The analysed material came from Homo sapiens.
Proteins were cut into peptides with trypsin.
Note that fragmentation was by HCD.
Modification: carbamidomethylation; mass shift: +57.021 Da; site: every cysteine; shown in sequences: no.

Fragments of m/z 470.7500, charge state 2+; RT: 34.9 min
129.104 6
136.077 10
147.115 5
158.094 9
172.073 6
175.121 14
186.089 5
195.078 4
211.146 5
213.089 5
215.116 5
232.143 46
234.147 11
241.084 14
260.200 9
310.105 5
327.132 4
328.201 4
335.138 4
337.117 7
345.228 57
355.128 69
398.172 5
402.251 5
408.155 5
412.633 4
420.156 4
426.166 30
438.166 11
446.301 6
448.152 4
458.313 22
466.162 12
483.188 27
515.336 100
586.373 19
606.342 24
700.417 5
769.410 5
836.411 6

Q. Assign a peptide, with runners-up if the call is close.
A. {"[Gln->pyro-Glu]-QENAGLLGR": 0.99}

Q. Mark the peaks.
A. 175.121 (y1 +R), 232.143 (y2 +G), 345.228 (y3 +L), 458.313 (y4 +L), 515.336 (y5 +G), 586.373 (y6 +A), 700.417 (y7 +N), 241.084 (b2 +[Gln->pyro-Glu]-QE), 355.128 (b3 +N), 426.166 (b4 +A), 483.188 (b5 +G), 158.094 (y1-17), 215.116 (y2-17), 328.201 (y3-17), 337.117 (b3-18), 408.155 (b4-18), 466.162 (b5-17), 213.089 (a2), 327.132 (a3), 398.172 (a4), 186.089 (int(NA))